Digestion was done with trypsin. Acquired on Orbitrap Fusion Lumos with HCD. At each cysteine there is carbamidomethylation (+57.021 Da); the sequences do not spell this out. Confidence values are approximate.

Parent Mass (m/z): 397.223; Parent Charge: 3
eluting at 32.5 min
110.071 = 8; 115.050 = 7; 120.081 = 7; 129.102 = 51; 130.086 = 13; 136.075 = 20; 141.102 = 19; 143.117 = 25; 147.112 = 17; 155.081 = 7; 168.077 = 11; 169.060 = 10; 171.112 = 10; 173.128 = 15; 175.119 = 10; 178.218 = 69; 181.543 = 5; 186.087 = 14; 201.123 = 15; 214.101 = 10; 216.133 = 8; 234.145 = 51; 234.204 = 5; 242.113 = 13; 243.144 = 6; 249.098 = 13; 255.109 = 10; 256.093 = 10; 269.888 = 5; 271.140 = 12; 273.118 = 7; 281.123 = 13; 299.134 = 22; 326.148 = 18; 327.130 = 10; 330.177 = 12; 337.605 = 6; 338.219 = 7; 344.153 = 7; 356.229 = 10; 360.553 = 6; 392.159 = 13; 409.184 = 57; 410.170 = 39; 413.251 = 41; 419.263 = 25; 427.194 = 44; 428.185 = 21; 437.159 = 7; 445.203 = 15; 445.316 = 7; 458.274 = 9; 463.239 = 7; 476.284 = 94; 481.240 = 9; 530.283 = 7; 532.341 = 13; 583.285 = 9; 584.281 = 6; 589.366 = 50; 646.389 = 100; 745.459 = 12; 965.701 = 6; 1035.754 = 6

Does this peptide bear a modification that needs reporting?
Yes (a diglycine remnant of ubiquitin on K9).

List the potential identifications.
QGSATVGLK(+114.04)SK (secure)

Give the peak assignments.
129.10 -> y1-H2O; 130.09 -> y1-NH3; 143.12 -> internal GL-CO; 147.11 -> y1; 168.08 -> b2-H2O; 169.06 -> b2-NH3; 171.11 -> internal GL; 173.13 -> internal TV-CO; 186.09 -> b2; 201.12 -> internal TV; 216.13 -> y2-H2O; 234.15 -> y2; 255.11 -> b3-H2O; 256.09 -> b3-NH3; 273.12 -> b3; 326.15 -> b4-H2O; 327.13 -> b4-NH3; 330.18 -> internal K(+114.04)S; 344.15 -> b4; 356.23 -> internal LK(+114.04); 413.25 -> internal GLK(+114.04); 427.19 -> b5-H2O; 428.19 -> b5-NH3; 445.20 -> b5; 458.27 -> y3-H2O; 476.28 -> y3; 583.29 -> b7-H2O; 589.37 -> y4; 646.39 -> y5; 745.46 -> y6

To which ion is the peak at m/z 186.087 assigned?
Ion: b2. m/z: 186.087. Corresponds to the first 2 residues (QG), charge 1+.

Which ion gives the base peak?
m/z 646.389 = y5; the last 5 residues (GLKSK), charge 1+.

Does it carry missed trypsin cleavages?
None were missed.

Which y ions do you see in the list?
y1, y2, y3, y4, y5 and y6.